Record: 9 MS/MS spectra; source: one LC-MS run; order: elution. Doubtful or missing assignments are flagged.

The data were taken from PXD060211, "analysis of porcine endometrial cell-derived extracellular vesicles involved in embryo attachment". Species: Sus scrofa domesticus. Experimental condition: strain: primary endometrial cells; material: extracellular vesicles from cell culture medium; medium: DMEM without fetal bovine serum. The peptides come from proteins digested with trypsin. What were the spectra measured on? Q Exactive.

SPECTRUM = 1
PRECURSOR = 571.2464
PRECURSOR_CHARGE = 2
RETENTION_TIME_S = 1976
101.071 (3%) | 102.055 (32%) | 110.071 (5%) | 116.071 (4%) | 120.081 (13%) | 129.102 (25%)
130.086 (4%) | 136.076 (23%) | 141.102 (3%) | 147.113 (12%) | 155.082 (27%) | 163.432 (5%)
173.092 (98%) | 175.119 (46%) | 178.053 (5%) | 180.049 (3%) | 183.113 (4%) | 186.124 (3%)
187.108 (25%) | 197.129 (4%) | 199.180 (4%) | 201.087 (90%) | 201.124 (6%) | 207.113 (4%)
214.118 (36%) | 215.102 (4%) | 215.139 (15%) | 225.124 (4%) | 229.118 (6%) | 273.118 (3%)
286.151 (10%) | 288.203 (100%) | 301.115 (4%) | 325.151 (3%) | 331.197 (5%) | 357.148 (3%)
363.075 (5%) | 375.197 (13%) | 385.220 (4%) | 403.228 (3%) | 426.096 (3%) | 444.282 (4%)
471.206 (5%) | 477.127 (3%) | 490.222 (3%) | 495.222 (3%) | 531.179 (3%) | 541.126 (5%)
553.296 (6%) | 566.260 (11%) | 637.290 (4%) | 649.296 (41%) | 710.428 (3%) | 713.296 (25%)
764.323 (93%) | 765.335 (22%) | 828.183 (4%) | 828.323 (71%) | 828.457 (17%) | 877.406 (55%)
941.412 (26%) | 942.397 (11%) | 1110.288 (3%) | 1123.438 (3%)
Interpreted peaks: Imm-E = 102.06, a2 = 173.09, y1 = 175.12, b2 = 201.09, int. ID-CO = 201.12, int. ID = 229.12, y2 = 288.20, y5-CH4SO^2 = 325.15, y5^2 = 357.15, y3-H2O = 385.22, y3 = 403.23, int. DM(+15.99)M(+31.99) = 426.10, y7^2 = 471.21, int. DM(+15.99)M(+31.99)D = 541.13, y4 = 566.26, y5-CH4SO = 649.30, y5 = 713.30, y6-CH4SO = 764.32, y6 = 828.32, y7-CH4SO = 877.41, y7 = 941.41
Peptide candidates:
1. AEIDM(+15.99)M(+31.99)DIR | 0.90
Chemical formula: C44H76N12O19S2

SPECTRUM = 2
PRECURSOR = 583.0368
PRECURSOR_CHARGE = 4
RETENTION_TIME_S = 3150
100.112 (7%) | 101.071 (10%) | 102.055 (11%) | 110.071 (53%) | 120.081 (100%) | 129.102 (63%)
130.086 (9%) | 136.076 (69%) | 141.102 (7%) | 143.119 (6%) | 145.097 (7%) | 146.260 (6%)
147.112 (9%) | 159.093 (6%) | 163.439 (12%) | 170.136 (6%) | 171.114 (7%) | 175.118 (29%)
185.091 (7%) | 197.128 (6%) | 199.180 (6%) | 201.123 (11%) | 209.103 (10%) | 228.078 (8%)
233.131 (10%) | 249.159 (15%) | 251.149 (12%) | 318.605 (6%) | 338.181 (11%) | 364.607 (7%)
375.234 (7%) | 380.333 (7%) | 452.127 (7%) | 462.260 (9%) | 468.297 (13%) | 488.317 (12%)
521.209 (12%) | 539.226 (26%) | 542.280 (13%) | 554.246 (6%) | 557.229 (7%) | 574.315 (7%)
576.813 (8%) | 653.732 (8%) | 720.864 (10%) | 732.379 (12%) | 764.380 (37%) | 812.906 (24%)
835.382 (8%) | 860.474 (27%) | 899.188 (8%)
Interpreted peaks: Imm-E = 102.06, Imm-H = 110.07, Imm-F = 120.08, y1 = 175.12, int. PS = 185.09, int. LS = 201.12, b2 = 209.10, int. HL = 251.15, y3 = 375.23, y4 = 488.32, b6-H2O = 539.23, y15^3 = 542.28, b6 = 557.23, y13^2 = 720.86, y6 = 732.38, y14^2 = 764.38, y15^2 = 812.91, y7 = 860.47
Peptide candidates:
1. HASSSSFPSGGSEHLKEDLSLR at M+1 | 0.90
Chemical formula: C98H154N30O36

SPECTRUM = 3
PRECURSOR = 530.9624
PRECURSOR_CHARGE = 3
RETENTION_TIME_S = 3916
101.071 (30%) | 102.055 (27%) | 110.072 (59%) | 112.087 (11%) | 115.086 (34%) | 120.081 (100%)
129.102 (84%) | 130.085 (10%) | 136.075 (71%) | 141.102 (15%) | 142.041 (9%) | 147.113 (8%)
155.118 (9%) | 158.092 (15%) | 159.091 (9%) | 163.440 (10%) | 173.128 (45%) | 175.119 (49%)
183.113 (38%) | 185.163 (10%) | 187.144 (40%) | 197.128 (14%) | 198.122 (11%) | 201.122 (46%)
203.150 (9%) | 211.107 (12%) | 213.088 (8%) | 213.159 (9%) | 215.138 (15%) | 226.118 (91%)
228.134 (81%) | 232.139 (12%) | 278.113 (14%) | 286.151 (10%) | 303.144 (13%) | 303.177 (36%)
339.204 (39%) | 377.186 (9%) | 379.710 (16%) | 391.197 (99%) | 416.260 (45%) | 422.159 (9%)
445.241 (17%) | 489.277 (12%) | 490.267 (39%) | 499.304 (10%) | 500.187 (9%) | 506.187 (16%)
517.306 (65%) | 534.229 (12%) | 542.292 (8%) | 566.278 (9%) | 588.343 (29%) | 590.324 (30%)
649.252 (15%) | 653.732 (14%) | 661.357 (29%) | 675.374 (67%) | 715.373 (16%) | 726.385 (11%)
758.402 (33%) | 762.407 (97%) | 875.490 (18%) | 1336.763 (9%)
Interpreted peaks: Imm-Q = 101.07, Imm-R-NH3 = 112.09, Imm-Y = 136.08, y1-NH3 = 158.09, int. LS-CO = 173.13, y1 = 175.12, int. LS-H2O = 183.11, int. TL-CO = 187.14, int. VP = 197.13, int. PQ-CO = 198.12, int. LS = 201.12, b2-NH3 = 211.11, int. TL = 215.14, int. PQ = 226.12, b2 = 228.13, y2 = 232.14, int. NY = 278.11, y3-NH3 = 286.15, y3 = 303.18, int. PQL = 339.20, b3 = 391.20, y4 = 416.26, b4 = 490.27, y5-H2O = 499.30, y5 = 517.31, y11-NH3^2 = 542.29, y6 = 588.34, y7 = 675.37, b6 = 715.37, y8 = 762.41, y9 = 875.49
Peptide candidates:
1. INYVPQLSSATLAGR at M+1 | 0.99
Chemical formula: C70H116N20O22

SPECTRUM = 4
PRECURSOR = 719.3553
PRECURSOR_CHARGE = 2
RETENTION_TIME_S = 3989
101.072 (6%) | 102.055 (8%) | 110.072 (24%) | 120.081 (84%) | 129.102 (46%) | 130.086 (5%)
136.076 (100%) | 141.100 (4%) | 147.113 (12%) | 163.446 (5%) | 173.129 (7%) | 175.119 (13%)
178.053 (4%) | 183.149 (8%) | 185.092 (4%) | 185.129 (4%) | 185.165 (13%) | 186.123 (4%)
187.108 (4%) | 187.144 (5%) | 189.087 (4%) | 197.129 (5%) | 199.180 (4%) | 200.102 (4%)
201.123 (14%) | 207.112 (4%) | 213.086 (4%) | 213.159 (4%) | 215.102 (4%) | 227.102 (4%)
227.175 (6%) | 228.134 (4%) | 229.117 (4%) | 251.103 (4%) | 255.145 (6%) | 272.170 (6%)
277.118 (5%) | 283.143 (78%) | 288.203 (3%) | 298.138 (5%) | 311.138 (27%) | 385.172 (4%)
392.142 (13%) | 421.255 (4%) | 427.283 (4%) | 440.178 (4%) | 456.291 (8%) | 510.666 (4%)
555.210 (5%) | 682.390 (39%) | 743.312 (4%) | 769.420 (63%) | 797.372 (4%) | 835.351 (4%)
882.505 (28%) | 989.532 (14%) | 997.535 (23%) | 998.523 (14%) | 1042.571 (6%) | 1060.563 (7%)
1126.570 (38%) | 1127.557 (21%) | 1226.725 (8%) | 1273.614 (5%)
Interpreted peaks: Imm-E = 102.06, Imm-F = 120.08, Imm-Y = 136.08, int. IS-CO = 173.13, y1 = 175.12, int. SP = 185.09, int. AL = 185.13, int. IS = 201.12, int. PE = 227.10, int. DI = 229.12, y2-NH3 = 255.15, y2 = 272.17, int. FE = 277.12, a2 = 283.14, int. PEA = 298.14, b2 = 311.14, int. SPEA = 385.17, int. FED = 392.14, b3 = 440.18, y4 = 456.29, b4 = 555.21, y6 = 682.39, y7 = 769.42, y8 = 882.51, y9 = 997.54, y10 = 1126.57
Peptide candidates:
1. YFEDISPEALPR at M+1 | 0.99
Chemical formula: C66H97N15O21

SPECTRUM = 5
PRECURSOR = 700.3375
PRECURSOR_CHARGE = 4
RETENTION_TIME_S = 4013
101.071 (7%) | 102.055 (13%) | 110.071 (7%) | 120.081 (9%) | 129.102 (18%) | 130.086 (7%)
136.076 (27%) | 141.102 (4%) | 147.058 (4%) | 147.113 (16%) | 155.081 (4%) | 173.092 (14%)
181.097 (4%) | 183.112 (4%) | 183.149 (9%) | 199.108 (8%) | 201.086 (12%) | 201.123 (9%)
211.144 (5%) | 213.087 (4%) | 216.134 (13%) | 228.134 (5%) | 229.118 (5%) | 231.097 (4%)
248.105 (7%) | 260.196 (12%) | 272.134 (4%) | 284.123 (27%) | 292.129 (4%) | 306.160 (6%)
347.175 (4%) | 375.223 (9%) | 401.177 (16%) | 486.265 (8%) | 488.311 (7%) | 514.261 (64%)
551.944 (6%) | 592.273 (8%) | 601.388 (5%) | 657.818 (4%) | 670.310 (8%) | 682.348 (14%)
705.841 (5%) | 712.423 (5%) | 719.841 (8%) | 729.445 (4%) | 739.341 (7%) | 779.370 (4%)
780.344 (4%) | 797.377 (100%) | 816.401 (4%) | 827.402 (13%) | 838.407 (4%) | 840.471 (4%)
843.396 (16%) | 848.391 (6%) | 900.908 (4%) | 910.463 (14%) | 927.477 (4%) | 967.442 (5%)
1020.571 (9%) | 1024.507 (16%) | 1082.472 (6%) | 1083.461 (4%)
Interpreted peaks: Imm-E = 102.06, Imm-H = 110.07, Imm-F = 120.08, y1-H2O = 129.10, y1-NH3 = 130.09, y1 = 147.11, int. LP-CO = 183.15, int. DL-CO = 201.12, int. LP = 211.14, int. LN = 228.13, int. DL = 229.12, b2 = 272.13, int. PAD = 284.12, b5^2 = 306.16, b3 = 401.18, a4 = 486.27, b4 = 514.26, y14^3 = 592.27, b6 = 682.35, b7-H2O = 779.37, b7-NH3 = 780.34, b7 = 797.38, b8 = 910.46, b9 = 1024.51
Peptide candidates:
1. RDELPADLNPLEH[+15.9949]DFVEDKEVC[+71.0371]K | 0.25
2. RDELPADLNP[+15.9949]LEHDFVEDKEVC[+71.0371]K | 0.10
3. anything else | 0.65
Same sequence; the site is what is uncertain.

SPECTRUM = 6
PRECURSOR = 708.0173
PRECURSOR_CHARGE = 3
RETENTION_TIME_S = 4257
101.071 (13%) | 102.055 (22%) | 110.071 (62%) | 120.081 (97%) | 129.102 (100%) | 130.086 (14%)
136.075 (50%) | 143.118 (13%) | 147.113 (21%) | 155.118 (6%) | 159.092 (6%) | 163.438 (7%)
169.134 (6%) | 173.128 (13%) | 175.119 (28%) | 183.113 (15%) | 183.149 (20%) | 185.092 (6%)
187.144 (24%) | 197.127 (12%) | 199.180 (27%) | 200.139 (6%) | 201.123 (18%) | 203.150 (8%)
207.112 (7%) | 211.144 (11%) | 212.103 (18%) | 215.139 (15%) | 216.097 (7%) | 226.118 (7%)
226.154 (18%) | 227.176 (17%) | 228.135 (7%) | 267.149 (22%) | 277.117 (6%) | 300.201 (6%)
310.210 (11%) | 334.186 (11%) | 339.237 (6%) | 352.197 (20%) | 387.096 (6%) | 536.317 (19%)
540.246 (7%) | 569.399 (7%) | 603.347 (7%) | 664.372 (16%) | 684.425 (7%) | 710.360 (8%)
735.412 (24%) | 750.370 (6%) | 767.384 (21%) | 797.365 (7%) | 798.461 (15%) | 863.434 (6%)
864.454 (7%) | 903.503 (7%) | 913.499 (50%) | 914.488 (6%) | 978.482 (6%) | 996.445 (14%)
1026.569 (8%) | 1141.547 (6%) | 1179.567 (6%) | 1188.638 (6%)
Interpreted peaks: Imm-Q = 101.07, Imm-E = 102.06, Imm-F = 120.08, Imm-Y = 136.08, y1 = 175.12, y4 = 536.32, b5 = 603.35, y5 = 664.37, y6 = 735.41, y7 = 864.45, y8 = 978.48, y9 = 1141.55
Peptide candidates:
1. KFVEVM(+15.99)TEYNEAQTLFR at M+1 | 0.98
Chemical formula: C95H145N23O30S

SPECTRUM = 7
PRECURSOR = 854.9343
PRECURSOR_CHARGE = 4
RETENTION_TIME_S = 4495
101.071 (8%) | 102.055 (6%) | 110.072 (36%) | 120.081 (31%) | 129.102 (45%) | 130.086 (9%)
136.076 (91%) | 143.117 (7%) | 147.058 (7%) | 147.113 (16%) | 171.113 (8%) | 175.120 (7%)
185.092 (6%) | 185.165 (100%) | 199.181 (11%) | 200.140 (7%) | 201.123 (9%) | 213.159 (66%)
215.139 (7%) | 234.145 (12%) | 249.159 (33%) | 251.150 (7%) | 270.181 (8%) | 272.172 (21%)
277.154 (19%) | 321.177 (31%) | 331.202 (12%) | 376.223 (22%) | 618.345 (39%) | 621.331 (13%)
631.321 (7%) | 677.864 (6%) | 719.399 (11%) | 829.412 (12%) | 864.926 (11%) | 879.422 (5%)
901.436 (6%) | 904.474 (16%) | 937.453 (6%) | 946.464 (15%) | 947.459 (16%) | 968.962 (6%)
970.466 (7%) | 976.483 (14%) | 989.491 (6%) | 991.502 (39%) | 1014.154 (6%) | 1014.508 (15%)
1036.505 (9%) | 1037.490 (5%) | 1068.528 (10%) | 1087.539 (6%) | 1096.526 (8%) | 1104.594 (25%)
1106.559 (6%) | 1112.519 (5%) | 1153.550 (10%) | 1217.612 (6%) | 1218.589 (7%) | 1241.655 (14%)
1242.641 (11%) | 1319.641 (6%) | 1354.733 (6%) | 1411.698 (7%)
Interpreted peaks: Imm-Q = 101.07, Imm-E = 102.06, Imm-H = 110.07, Imm-F = 120.08, y1-H2O = 129.10, y1-NH3 = 130.09, Imm-Y = 136.08, int. GI-CO = 143.12, y1 = 147.11, int. GI = 171.11, int. PS = 185.09, a2 = 185.17, int. LS = 201.12, b2 = 213.16, y2 = 234.15, int. LY-CO = 249.16, int. LH = 251.15, int. LY = 277.15, y3 = 321.18, b3 = 376.22, y6 = 618.35, y12^2 = 621.33, y17^3 = 631.32, y13^2 = 677.86, y7 = 719.40, y15^2 = 829.41, y16^2 = 864.93, y24^3 = 879.42, y9 = 904.47, y17-H2O^2 = 937.45, y17^2 = 946.46, y26^3 = 947.46, y27^3 = 976.48, y10 = 991.50, y28^3 = 1014.15, y29^3 = 1068.53, y20-NH3^2 = 1087.54, y11 = 1104.59, y21^2 = 1153.55, y22^2 = 1217.61, y12 = 1241.66, y13 = 1354.73, b13 = 1411.70
Peptide candidates:
1. VLYLSGFTTKDEGIYAC[+71.0371]ELHLSGQTPSISSK at M+1 | 0.90

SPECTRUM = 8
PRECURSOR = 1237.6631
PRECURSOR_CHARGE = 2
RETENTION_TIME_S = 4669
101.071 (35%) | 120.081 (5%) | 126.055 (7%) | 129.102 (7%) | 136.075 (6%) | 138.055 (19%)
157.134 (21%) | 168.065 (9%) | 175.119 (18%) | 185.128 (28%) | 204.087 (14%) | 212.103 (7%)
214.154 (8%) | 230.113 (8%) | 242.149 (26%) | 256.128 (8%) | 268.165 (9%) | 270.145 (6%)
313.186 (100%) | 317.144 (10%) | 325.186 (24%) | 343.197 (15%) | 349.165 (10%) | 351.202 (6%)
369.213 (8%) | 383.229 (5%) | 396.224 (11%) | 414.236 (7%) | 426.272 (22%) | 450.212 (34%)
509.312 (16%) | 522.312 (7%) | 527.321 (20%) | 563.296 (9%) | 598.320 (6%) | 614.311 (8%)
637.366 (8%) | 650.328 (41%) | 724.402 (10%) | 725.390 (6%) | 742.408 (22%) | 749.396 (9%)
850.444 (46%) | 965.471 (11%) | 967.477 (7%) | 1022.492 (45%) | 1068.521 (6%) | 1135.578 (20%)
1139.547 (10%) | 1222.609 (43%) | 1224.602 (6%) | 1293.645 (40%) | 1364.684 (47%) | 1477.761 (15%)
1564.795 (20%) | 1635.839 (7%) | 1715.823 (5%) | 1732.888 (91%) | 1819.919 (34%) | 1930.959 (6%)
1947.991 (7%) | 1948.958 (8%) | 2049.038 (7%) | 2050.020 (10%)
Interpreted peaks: Imm-Q = 101.07, a2 = 157.13, y1 = 175.12, b2 = 185.13, int. TQ-H2O = 212.10, int. IQ-CO = 214.15, int. TQ = 230.11, int. IQ = 242.15, int. SPA = 256.13, b3 = 313.19, int. TQS = 317.14, int. QLT-H2O = 325.19, int. QLT = 343.20, y2 = 349.17, int. PASL = 369.21, b4 = 426.27, y3 = 450.21, b5-H2O = 509.31, b5 = 527.32, y4 = 563.30, b6-H2O = 637.37, y5 = 650.33, b7-H2O = 724.40, b7 = 742.41, y6 = 749.40, y7 = 850.44, y8 = 965.47, y9 = 1022.49, y10 = 1135.58, y11 = 1222.61, y12 = 1293.65, y13 = 1364.68, y14 = 1477.76, y15 = 1564.80, y16 = 1635.84, y17 = 1732.89, y18 = 1819.92, y19-NH3 = 1930.96, y19 = 1947.99, y20 = 2049.04
Peptide candidates:
1. AIQLTQSPASLAASLGDTVSITC[+71.0371]R | 0.90

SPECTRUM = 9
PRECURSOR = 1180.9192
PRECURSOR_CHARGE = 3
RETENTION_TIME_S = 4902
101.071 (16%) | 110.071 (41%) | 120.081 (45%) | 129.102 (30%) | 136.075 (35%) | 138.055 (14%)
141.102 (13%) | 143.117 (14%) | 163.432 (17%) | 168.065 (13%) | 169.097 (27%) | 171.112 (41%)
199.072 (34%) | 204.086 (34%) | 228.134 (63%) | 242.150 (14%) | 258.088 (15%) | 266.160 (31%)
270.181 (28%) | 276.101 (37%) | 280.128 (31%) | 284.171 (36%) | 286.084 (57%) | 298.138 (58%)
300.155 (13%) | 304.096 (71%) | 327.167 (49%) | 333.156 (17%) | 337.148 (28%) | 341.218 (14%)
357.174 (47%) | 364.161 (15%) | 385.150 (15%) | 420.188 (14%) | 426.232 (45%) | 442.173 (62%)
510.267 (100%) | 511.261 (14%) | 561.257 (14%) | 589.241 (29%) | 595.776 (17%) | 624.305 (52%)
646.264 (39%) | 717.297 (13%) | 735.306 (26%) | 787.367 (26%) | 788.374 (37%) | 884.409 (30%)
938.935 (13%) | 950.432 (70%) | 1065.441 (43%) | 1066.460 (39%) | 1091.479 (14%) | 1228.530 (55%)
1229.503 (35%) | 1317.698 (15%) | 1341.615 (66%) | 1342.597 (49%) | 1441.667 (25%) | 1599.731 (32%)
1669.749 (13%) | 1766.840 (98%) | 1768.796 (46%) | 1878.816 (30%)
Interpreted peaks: Imm-Q = 101.07, Imm-H = 110.07, Imm-F = 120.08, y1-H2O = 129.10, Imm-Y = 136.08, int. PA-CO = 141.10, int. AV-CO = 143.12, int. PA = 169.10, int. AV = 171.11, int. VQ = 228.13, int. AIG = 242.15, y2-H2O = 266.16, int. GLV = 270.18, a2 = 276.10, y2 = 284.17, b2-H2O = 286.08, int. EVA = 300.16, b2 = 304.10, int. PASA = 327.17, int. GFGA = 333.16, int. LVQ = 341.22, int. VQE = 357.17, int. PEH = 364.16, b3-H2O = 385.15, int. PASAV = 426.23, b4-H2O = 442.17, y4 = 510.27, b5-H2O = 589.24, y5 = 624.31, b6-H2O = 646.26, b7-H2O = 717.30, b7 = 735.31, y6 = 787.37, y6 isotope = 788.37, y16-H2O^2 = 938.94, y7 = 950.43, b10 = 1091.48, y9 = 1228.53, y10 = 1341.62, y15 = 1766.84
Peptide candidates:
1. EC[+71.0371]VGFGAVQEVAIGLVQPASAVLYDYYNPEHK at M+3 | 0.85
2. anything else | 0.15